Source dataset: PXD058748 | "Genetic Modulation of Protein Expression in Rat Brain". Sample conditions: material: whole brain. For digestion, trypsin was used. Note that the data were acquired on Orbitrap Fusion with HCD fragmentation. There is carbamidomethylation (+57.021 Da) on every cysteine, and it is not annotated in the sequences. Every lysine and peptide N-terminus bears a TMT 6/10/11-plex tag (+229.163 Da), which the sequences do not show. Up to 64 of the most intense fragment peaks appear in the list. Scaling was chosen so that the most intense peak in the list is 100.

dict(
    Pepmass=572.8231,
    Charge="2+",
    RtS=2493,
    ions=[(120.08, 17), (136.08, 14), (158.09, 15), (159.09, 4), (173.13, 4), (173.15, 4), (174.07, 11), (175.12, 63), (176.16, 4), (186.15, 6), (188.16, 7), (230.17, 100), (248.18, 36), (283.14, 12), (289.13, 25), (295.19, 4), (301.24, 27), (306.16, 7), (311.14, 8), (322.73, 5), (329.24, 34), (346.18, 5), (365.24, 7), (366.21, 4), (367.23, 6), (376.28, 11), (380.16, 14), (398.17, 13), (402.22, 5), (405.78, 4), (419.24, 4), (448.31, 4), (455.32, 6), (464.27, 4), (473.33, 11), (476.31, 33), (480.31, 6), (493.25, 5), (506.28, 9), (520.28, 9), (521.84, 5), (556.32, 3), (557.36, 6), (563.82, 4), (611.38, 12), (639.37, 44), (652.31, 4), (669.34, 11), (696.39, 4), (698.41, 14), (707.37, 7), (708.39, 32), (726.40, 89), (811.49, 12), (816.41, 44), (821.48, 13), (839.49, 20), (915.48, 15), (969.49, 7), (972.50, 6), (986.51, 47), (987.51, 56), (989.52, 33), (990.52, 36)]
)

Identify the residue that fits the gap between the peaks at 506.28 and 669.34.
The residue matching the gap of 163.06 is tyrosine (Y), residue mass 163.06.

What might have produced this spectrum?
VFYSIMR (very strong, 99%)

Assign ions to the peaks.
175.12 y(1)
306.16 y(2)
419.24 y(3)
506.28 y(4)
669.34 y(5)
816.41 y(6)
329.24 b(1)
476.31 b(2)
639.37 b(3)
726.40 b(4)
839.49 b(5)
158.09 y(1)-NH3
289.13 y(2)-NH3
402.22 y(3)-NH3
652.31 y(5)-NH3
708.39 b(4)-H2O
821.48 b(5)-H2O
301.24 a(1)
448.31 a(2)
611.38 a(3)
698.41 a(4)
811.49 a(5)
563.82 precursor-H2O²⁺
283.14 internal FY-CO
311.14 internal FY
380.16 internal FYS-H2O
398.17 internal FYS
120.08 immonium F
136.08 immonium Y
230.17 tag ion

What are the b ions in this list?
b1, b2, b3, b4 and b5.